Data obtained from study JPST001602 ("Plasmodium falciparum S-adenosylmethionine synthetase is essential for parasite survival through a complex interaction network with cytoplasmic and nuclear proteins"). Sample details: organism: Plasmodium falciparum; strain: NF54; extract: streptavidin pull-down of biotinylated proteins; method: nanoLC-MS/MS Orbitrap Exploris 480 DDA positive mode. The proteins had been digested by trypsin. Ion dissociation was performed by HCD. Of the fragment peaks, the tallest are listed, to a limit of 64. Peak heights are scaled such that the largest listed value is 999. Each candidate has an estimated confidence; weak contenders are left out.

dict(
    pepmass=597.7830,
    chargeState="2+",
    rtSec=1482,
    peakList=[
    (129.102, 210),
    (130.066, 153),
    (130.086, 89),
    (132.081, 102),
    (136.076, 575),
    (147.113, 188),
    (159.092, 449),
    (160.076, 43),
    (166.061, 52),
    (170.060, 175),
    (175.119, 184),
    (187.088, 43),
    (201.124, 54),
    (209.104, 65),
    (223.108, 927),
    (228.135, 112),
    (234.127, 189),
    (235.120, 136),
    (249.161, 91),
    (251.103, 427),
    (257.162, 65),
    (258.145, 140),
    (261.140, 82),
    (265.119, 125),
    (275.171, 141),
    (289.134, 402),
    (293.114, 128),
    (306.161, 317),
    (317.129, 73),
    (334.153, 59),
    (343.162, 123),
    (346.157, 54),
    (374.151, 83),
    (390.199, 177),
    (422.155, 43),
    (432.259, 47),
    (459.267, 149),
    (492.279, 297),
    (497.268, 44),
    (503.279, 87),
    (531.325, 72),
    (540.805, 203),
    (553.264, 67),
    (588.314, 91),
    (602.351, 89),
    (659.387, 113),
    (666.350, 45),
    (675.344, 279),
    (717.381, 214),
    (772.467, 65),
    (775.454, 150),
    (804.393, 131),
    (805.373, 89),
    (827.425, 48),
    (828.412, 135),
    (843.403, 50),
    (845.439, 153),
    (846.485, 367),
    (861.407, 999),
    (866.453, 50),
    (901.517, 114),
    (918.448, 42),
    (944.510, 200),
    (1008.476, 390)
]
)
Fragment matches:
175.119,y1
459.267,y4
588.314,y5
675.344,y6
804.393,y7
861.407,y8
1008.476,y9
334.153,b2
257.162,y2-NH3
843.403,y8-H2O
306.161,a2
159.092,immonium W
Best hit: WFGESEANVR
Probability correct: 0.99
Mods: none | Formula: C53H75N15O17 | Precursor mass error: +4.1 ppm | Explained intensity: 29% | Bond coverage: 7 of 9 | Cleavage: one end was not made by the enzyme